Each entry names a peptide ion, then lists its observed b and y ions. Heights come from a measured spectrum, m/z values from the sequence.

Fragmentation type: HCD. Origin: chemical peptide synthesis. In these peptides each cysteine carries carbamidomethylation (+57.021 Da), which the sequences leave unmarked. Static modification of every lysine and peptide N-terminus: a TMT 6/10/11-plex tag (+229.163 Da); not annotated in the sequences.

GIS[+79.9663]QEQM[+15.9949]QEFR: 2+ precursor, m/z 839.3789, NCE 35
175.119 53 y1
287.192 68 b1
322.187 100 y2
400.276 52 b2
451.230 9 y3
567.274 4 b3
579.289 15 y4
824.375 8 b5
983.425 4 y7

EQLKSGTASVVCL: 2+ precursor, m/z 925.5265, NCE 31
292.133 26 y2
359.213 7 b1
391.201 6 y3
487.271 4 b2
551.337 4 b6²⁺
600.355 4 b3
601.861 10 b7²⁺
637.379 22 b8²⁺
680.895 82 b9²⁺
730.430 100 b10²⁺
779.964 100 b11²⁺
859.979 34 b12²⁺
957.613 5 b4
1044.645 2 b5
1101.667 2 b6
1202.714 3 b7
1250.698 2 y10
1273.752 3 b8
1360.784 5 b9
1459.852 6 b10
1491.840 1 y12
1558.921 6 b11

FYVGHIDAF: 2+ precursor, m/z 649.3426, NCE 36
166.086 4 y1
237.123 2 y2
377.239 7 b1
417.229 25 b5²⁺
473.771 2 b6²⁺
531.284 34 b7²⁺
540.302 16 b2
566.803 2 b8²⁺
639.370 15 b3
696.392 100 b4
833.451 13 b5

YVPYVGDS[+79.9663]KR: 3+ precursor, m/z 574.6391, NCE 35
175.119 27 y1
266.692 55 y2²⁺
393.234 40 b1
436.215 5 y5²⁺
492.302 100 b2
589.355 4 b3
615.808 5 y8²⁺
752.418 42 b4
851.486 7 b5
908.508 3 b6
1023.535 9 b7

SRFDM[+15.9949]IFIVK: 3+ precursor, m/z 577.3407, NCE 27
237.155 1 b2²⁺
294.718 1 y3²⁺
368.203 100 b4²⁺
376.276 18 y1
441.721 8 b5²⁺
475.344 27 y2
498.263 11 b6²⁺
571.797 25 b7²⁺
588.428 20 y3
628.339 18 b8²⁺
677.873 6 b9²⁺
735.497 9 y4
848.581 3 y5
995.616 10 y6

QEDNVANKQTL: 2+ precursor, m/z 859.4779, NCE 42
132.102 2 y1
358.229 59 b1
487.271 32 b2
602.298 100 b3
679.377 16 b8²⁺
716.341 79 b4
718.466 20 y4
743.407 13 b9²⁺
793.931 4 b10²⁺
815.410 41 b5
832.509 23 y5
886.447 28 b6
903.546 26 y6
1000.490 24 b7
1002.615 5 y7
1116.657 9 y8
1231.684 5 y9
1360.727 4 y10

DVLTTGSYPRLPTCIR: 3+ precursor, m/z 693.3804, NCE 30
175.119 100 y1
288.203 10 y2
323.671 7 y5²⁺
345.197 63 b1
380.213 3 y6²⁺
444.266 33 b2
506.790 17 y8²⁺
549.281 4 y4
557.350 28 b3
588.321 8 y9²⁺
631.837 4 y10²⁺
646.334 54 y5
658.397 28 b4
660.361 53 b10²⁺
710.872 11 y12²⁺
716.904 16 b11²⁺
759.418 32 y6
761.396 22 y13²⁺
815.954 12 b13²⁺
816.466 24 b6
817.938 29 y14²⁺
867.472 50 y15²⁺
895.969 38 b14²⁺
903.498 30 b7
952.511 29 b15²⁺
1066.562 14 b8

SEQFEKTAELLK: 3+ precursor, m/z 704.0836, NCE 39
317.202 33 b1
376.276 100 y1
446.245 47 b2
489.360 47 y2
574.303 33 b3
602.444 47 y3
604.340 40 b6²⁺
630.918 33 y7²⁺
654.864 33 b7²⁺
690.382 27 b8²⁺
695.440 13 y8²⁺
721.372 20 b4
731.486 27 y4
754.904 87 b9²⁺
768.974 13 y9²⁺
802.524 27 y5
811.445 40 b10²⁺
833.003 13 y10²⁺
850.414 33 b5
867.988 20 b11²⁺
897.524 13 y11²⁺
903.571 27 y6

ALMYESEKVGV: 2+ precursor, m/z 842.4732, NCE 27
301.207 37 b1
414.291 33 b2
545.332 35 b3
631.434 20 y4
705.889 56 b8²⁺
708.395 16 b4
755.423 100 b9²⁺
783.934 33 b10²⁺
837.438 30 b5
847.509 22 y6
976.551 11 y7
1053.512 10 b7
1139.615 20 y8
1270.655 19 y9
1383.739 14 y10

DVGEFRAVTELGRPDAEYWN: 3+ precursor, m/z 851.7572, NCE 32
133.061 19 y1
319.140 25 y2
345.197 31 b1
444.266 6 b2
467.253 38 b6²⁺
501.287 6 b3
552.306 6 b8²⁺
630.330 100 b4
667.351 44 b10²⁺
723.893 12 b11²⁺
752.404 6 b12²⁺
830.454 25 b13²⁺
894.363 6 y7
936.494 12 b15²⁺
962.471 56 y16²⁺
1036.534 6 b17²⁺
1105.037 12 y19²⁺
1118.066 6 b18²⁺

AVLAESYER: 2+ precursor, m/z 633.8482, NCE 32
175.119 100 y1
301.207 57 b1
304.162 5 y2
400.276 50 b2
467.225 5 y3
513.360 41 b3
554.257 67 y4
584.397 39 b4
683.299 11 y5
713.440 78 b5
754.337 30 y6
800.472 54 b6
867.421 47 y7
963.535 18 b7
966.489 51 y8
1092.578 42 b8

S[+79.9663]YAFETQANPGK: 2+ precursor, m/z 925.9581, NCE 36
376.276 29 y1
397.169 13 b1
433.297 9 y2
530.350 100 y3
560.232 2 b2
631.269 6 b3
644.393 16 y4
715.430 8 y5
778.337 3 b4
843.489 3 y6
907.380 1 b5
944.536 3 y7
1073.579 2 y8
1220.647 2 y9

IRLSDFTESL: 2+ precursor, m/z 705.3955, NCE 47
132.102 25 y1
219.134 18 y2
343.254 14 b1
407.753 100 b5²⁺
481.287 5 b6²⁺
499.355 5 b2
531.811 3 b7²⁺
699.471 2 b4
814.498 19 b5
961.567 2 b6

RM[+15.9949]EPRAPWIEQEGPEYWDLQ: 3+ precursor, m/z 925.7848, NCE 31
147.076 100 y1
260.160 47 y2
331.678 12 b3²⁺
375.187 5 y3
386.271 4 b1
458.255 3 b5²⁺
493.774 1 b6²⁺
533.307 1 b2
561.267 6 y4
635.340 4 b8²⁺
662.349 11 b3
691.882 6 b9²⁺
756.403 13 b10²⁺
820.432 7 b11²⁺
884.954 19 b12²⁺
913.464 17 b13²⁺
961.991 1 b14²⁺
1026.512 45 b15²⁺
1108.044 20 b16²⁺
1201.083 5 b17²⁺
1258.597 34 b18²⁺
1315.139 2 b19²⁺